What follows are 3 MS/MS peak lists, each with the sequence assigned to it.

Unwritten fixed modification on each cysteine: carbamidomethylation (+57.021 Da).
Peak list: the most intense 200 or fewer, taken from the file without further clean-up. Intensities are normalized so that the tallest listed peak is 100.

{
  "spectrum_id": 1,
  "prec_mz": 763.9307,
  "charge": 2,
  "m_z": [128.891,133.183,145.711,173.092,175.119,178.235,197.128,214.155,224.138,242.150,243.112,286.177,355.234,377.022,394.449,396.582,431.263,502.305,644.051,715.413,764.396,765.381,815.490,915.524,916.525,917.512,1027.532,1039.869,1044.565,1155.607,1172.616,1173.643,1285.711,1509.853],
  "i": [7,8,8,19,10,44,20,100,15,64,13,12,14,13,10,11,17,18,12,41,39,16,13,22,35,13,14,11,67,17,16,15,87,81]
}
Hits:
* QILQETVNVANGLK, probability 0.99
Precursor mass error: +0.3 ppm | Bond coverage: 7 of 13 | Precursor neutral mass: 1525.847 Da
Fragment assignments: 214.155 a2, 1285.711 y12, 1044.565 y10, 242.150 b2, 715.413 y7, 915.524 y9, 502.305 y5, 431.263 y4, 1155.607 y11-NH3, 1172.616 y11, 224.138 b2-H2O, 355.234 b3, 1027.532 y10-NH3

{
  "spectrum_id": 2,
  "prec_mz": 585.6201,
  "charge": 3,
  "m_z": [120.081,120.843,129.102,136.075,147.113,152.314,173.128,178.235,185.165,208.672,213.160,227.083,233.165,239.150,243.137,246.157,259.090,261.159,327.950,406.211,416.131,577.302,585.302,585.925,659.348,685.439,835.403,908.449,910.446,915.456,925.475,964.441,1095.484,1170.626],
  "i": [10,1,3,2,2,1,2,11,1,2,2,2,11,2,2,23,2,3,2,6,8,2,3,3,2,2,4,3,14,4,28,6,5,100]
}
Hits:
* IFTVAQMEDNSIQMK, probability 0.90
Precursor mass error: +0.3 ppm | Bond coverage: 6 of 14 | Precursor neutral mass: 1753.838 Da
Fragment assignments: 233.165 a2, 120.081 F immonium, 964.441 y8, 406.211 y3, 1095.484 y9, 835.403 y7, 261.159 b2, 129.102 y1-H2O, 147.113 y1

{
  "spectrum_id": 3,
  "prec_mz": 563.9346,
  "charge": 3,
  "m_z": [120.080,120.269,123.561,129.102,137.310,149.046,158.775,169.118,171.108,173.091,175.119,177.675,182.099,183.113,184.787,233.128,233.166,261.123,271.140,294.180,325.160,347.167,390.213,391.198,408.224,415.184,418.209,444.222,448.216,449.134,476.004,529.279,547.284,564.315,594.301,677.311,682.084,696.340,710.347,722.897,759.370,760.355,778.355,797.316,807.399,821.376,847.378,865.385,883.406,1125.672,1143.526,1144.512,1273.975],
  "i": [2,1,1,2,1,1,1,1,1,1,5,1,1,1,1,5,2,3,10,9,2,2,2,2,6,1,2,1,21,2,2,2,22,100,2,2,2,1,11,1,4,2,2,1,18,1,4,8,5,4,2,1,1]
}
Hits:
* EAM[Oxidation]HPLTSPYVTGDR, probability 0.90
Precursor mass error: -0.5 ppm | Bond coverage: 6 of 14 | Precursor neutral mass: 1688.782 Da
Fragment assignments: 547.284 y5, 448.216 y4, 807.399 y7, 710.347 y6, 865.385 b8-H2O, 883.406 b8, 175.119 y1, 233.128 int PY-CO, 261.123 int PY, 347.167 y3, 529.279 y5-H2O, 677.311 b6-H2O, 594.301 y11-H2O++, 1143.526 b10, 778.355 b7-H2O, 173.091 a2

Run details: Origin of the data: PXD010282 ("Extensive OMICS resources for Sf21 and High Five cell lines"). The study's record names Spodoptera frugiperda and Trichoplusia ni. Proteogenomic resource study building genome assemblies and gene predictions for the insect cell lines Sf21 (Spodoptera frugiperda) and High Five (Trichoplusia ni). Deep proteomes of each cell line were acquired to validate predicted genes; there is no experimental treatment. Proteins were digested with trypsin. Fragment peaks have been charge-reduced to 1+ wherever their charge could be determined.